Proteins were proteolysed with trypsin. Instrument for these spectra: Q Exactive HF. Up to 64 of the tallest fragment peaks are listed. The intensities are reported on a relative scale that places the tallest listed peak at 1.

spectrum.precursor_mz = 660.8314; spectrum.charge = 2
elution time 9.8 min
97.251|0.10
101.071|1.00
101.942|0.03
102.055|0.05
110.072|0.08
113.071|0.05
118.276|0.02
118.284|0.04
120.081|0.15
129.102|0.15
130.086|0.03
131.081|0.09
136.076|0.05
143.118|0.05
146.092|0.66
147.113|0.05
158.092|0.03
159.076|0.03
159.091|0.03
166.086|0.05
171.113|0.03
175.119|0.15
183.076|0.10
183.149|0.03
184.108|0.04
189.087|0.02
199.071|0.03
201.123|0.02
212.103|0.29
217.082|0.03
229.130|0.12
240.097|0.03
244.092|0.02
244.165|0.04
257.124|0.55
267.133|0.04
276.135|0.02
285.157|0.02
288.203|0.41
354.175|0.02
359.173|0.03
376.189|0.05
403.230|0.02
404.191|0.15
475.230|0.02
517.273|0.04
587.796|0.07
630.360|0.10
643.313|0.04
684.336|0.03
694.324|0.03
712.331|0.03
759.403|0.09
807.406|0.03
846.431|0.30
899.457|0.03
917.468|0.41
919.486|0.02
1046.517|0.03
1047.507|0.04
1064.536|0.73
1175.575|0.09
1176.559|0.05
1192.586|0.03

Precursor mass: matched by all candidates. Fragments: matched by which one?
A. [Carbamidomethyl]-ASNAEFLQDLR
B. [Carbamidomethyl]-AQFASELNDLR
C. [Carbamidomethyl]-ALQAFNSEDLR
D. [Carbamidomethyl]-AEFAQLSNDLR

[Carbamidomethyl]-AQFASELNDLR, choice B.

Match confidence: strong
What each peak is: 101.071 = a1; 102.055 = E immonium; 120.081 = F immonium; 131.081 = internal-AS-CO; 158.092 = y1-NH3; 159.076 = internal-AS; 175.119 = y1; 189.087 = internal-SE-CO; 199.071 = internal-SE-H2O; 217.082 = internal-SE; 229.130 = a2; 240.097 = b2-NH3; 257.124 = b2; 276.135 = internal-QF; 288.203 = y2; 403.230 = y3; 404.191 = b3; 475.230 = b4; 517.273 = y4; 587.796 = y10-H2O++; 630.360 = y5; 759.403 = y6; 846.431 = y7; 899.457 = y8-H2O; 917.468 = y8; 1046.517 = y9-H2O; 1047.507 = y9-NH3; 1064.536 = y9; 1175.575 = y10-NH3; 1192.586 = y10